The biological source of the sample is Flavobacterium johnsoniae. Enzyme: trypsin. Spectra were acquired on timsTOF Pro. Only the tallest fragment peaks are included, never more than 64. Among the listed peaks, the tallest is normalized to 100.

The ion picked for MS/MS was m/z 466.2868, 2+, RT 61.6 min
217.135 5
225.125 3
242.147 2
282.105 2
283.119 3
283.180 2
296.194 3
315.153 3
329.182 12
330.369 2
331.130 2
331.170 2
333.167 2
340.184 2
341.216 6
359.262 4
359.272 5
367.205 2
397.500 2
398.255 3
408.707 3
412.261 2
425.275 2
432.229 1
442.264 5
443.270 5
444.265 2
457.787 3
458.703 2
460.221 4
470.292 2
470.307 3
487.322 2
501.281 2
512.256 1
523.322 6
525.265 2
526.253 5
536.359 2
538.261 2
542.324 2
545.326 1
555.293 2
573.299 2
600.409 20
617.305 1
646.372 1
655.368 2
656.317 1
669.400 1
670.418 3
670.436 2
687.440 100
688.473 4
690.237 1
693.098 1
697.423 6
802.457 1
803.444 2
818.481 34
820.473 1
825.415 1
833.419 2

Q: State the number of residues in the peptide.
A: 8 residues.

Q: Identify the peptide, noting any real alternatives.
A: LMSLQLVK [99%]

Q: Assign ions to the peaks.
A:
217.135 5 a2
225.125 3 ?
242.147 2 int LQ
282.105 2 ?
283.119 3 ?
283.180 2 ?
296.194 3 ?
315.153 3 ?
329.182 12 int SLQ
330.369 2 ?
331.130 2 ?
331.170 2 ?
333.167 2 ?
340.184 2 ?
341.216 6 int QLV
359.262 4 y3
359.272 5 ?
367.205 2 ?
397.500 2 ?
398.255 3 ?
408.707 3 ?
412.261 2 ?
425.275 2 ?
432.229 1 ?
442.264 5 int SLQL
443.270 5 ?
444.265 2 ?
457.787 3 ?
458.703 2 ?
460.221 4 int MSLQ
470.292 2 y4-NH3
470.307 3 ?
487.322 2 y4
501.281 2 ?
512.256 1 ?
523.322 6 ?
525.265 2 ?
526.253 5 ?
536.359 2 ?
538.261 2 ?
542.324 2 ?
545.326 1 ?
555.293 2 b5-H2O
573.299 2 b5
600.409 20 y5
617.305 1 ?
646.372 1 ?
655.368 2 ?
656.317 1 ?
669.400 1 ?
670.418 3 y6-NH3
670.436 2 ?
687.440 100 y6
688.473 4 ?
690.237 1 ?
693.098 1 ?
697.423 6 ?
802.457 1 ?
803.444 2 ?
818.481 34 y7
820.473 1 ?
825.415 1 ?
833.419 2 ?